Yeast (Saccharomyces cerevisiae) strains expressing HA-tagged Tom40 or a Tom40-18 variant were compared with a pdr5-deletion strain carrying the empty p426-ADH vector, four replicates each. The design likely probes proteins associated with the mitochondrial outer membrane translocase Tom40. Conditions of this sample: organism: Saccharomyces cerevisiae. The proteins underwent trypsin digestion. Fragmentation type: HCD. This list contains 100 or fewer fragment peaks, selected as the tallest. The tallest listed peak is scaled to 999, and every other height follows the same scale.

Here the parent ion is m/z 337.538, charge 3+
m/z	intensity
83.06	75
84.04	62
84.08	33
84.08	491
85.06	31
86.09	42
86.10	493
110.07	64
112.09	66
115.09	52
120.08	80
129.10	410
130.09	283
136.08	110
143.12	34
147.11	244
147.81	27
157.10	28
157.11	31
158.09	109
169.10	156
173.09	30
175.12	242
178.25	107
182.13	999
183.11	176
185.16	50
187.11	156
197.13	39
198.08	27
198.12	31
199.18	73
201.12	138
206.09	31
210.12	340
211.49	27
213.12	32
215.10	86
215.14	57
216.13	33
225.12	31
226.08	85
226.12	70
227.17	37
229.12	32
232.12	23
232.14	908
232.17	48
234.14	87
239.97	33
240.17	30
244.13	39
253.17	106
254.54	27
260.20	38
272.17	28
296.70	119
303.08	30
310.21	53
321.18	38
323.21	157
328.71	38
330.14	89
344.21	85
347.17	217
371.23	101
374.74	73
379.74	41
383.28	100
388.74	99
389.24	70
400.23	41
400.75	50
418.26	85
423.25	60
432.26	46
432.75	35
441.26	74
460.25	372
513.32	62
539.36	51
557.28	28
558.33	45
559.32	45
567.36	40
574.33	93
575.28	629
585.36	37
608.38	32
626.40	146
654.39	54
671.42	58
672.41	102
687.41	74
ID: [-17.0265]-QVLIRPSSK, low, 50%; [-17.0265]-QVLLRPSSK, low, 50%
Leucine and isoleucine cannot be told apart here.
Explained peaks, taking the likeliest candidate: 147.11 -> y1, 234.14 -> y2, 321.18 -> y3, 574.33 -> y5, 687.41 -> y6, 344.21 -> y6++, 400.75 -> y7++, 389.24 -> b7++, 432.75 -> b8++, 129.10 -> y1-H2O, 130.09 -> y1-NH3, 216.13 -> y2-H2O, 400.23 -> y4-H2O, 84.04 -> a1, 183.11 -> a2, 84.08 -> immonium K-NH3, 86.10 -> immonium L/I, 112.09 -> immonium R-NH3